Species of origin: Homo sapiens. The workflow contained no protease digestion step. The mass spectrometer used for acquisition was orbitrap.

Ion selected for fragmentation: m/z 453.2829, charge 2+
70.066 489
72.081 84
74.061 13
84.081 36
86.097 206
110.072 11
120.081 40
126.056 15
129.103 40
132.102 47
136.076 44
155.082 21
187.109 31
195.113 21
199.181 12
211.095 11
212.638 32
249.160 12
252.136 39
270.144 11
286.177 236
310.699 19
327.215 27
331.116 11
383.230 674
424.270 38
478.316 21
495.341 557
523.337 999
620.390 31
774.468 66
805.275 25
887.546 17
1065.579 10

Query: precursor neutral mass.
Multiplying (m/z − 1.00728) by 2 gives a neutral mass of 904.551 Da.

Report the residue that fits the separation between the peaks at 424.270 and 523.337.
The gap equals 99.067 and corresponds to valine (V), which has a residue mass of 99.068.

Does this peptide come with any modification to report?
None.

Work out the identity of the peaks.
70.066 is immonium P, 72.081 is immonium V, 86.097 is immonium L/I, 132.102 is y1, 155.082 is internal-GP, 195.113 is internal-PP, 212.638 is b4^2+, 252.136 is internal-PPG, 286.177 is y3, 310.699 is b6^2+, 327.215 is b3, 383.230 is y4, 424.270 is b4, 495.341 is a5, 523.337 is b5, 620.390 is b6, 774.468 is b8

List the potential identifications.
RLGPVPPGL
Match probability: 99%
Close rivals: none in contention

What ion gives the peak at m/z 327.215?
The peak at m/z 327.215 comes from b3, that is, the first 3 residues (RLG), charge 1+.

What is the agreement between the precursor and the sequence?
theoretical_mz=453.2820; error=+2.0 ppm.